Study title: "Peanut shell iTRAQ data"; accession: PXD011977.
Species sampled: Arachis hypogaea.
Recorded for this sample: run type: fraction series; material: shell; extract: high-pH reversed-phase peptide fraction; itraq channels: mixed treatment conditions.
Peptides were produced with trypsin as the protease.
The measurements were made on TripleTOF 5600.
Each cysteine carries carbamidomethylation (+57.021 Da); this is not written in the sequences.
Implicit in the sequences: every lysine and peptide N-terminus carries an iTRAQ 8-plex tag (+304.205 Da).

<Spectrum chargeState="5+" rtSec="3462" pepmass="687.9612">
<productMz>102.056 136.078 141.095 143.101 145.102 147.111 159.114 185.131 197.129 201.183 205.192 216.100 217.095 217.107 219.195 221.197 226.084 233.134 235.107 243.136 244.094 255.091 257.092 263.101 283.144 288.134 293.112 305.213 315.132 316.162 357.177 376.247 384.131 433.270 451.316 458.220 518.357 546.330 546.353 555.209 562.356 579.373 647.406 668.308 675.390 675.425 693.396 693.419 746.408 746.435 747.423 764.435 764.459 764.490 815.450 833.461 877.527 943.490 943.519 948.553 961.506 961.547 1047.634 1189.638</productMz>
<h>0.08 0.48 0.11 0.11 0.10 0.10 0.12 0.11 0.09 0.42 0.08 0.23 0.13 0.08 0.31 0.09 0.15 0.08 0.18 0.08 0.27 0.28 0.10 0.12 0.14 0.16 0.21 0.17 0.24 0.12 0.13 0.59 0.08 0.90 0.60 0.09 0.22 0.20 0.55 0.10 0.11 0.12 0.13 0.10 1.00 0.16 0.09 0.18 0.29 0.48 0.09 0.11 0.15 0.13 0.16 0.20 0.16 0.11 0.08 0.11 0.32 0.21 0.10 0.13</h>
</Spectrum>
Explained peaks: Imm-E = 102.056, Imm-Y = 136.078, int FS-H2O = 217.095, int FS = 235.107, int NE = 244.094, int DF = 263.101, int YE = 293.112, whole tag = 305.213, int QID = 357.177, b1 = 376.247, b2 = 433.270, y1 = 451.316, a3 = 518.357, b3 = 546.353, int DFYE = 555.209, y2-NH3 = 562.356, y2 = 579.373, b4 = 675.390, y3 = 693.419, b5 = 746.435, y4-NH3 = 747.423, y4 = 764.459, b6-H2O = 815.450, b6 = 833.461, y5 = 877.527, b7-H2O = 943.519, b7 = 961.506, y7 = 1047.634, b9 = 1189.638
Best hit: AGLEASQIDFYEINEAFSVVALANQK [99%]
Mods: only the fixed ones
Chemical formula: C141[13C]14H243N37[15N]2O48
Mass error: -14.2 ppm
Intensity explained: 61%
From protein: Acetoacetyl-coenzyme A thiolase (ACAT, A0A0R4UZT6)
Organism: Arachis hypogaea
Order not shown by the fragments: I8-D9, F10-V19, V20-A21